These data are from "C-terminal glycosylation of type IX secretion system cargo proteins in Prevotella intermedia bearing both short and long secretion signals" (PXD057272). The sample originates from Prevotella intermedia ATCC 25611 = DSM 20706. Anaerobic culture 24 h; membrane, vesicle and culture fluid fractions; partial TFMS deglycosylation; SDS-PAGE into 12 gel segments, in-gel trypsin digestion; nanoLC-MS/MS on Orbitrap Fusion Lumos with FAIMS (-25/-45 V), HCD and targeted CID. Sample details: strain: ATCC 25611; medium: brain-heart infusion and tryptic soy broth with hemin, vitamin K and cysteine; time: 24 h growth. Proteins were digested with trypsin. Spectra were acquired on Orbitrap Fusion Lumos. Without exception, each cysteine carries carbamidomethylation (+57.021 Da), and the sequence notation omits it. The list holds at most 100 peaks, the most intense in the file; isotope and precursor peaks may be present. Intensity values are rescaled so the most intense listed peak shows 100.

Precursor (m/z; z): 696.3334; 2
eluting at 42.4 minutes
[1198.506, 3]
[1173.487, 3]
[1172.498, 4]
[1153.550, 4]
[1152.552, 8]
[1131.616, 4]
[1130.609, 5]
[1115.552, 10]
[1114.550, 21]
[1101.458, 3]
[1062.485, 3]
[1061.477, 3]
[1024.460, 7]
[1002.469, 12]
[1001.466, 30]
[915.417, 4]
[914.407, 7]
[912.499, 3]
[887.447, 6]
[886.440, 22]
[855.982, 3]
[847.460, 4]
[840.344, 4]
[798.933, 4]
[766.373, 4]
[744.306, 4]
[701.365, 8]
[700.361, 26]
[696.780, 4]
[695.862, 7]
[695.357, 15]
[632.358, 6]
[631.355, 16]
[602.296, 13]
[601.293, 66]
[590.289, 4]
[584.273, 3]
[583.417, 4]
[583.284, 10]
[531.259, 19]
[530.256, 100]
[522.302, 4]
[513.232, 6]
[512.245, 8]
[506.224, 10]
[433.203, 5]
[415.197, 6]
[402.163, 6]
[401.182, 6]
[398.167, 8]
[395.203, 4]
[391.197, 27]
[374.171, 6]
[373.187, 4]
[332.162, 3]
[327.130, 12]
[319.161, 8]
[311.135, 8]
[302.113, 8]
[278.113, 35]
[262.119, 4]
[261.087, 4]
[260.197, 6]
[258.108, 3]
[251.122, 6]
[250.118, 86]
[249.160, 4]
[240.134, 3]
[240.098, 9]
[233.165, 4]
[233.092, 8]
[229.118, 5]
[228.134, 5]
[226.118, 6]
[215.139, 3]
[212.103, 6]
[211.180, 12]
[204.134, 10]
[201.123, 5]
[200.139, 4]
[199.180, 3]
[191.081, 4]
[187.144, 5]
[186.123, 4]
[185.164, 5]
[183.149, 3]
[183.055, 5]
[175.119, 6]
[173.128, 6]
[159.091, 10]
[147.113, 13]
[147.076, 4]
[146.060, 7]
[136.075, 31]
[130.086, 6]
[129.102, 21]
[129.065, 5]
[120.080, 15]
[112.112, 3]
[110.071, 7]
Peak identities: 147.113 = y1 +K, 204.134 = y2 +G, 319.161 = y3 +D, 433.203 = y4 +N, 530.256 = y5 +P, 601.293 = y6 +A, 700.361 = y7 +V, 886.440 = y8 +W, 1001.466 = y9 +D, 1114.550 = y10 +L, 278.113 = b2 +NY, 391.197 = b3 +L, 506.224 = b4 +D, 129.102 = y1-H2O, 130.086 = y1-NH3, 186.123 = y2-H2O, 415.197 = y4-H2O, 512.245 = y5-H2O, 513.232 = y5-NH3, 583.284 = y6-H2O, 584.273 = y6-NH3, 261.087 = b2-NH3, 373.187 = b3-H2O, 374.171 = b3-NH3, 250.118 = a2, 201.123 = internal LD-CO, 212.103 = internal PN, 229.118 = internal LD, 302.113 = internal DW, 327.130 = internal PND, 398.167 = internal APND, 401.182 = internal DWV, 136.075 = immonium Y, 159.091 = immonium W, 251.122 = a2+i, 531.259 = y5+i, 602.296 = y6+i, 701.365 = y7+i, 887.447 = y8+i, 1002.469 = y9+i, 1115.552 = y10+i
Match: NYLDWVAPNDGK, 0.99
Mods: none
Chemical formula: C63H90N16O20
Calculated mass: 1390.6517 Da
Backbone bonds with an ion: 10 of 11
Precursor neutral mass: 1390.652 Da
Order not fixed by the main ion series: N1-Y2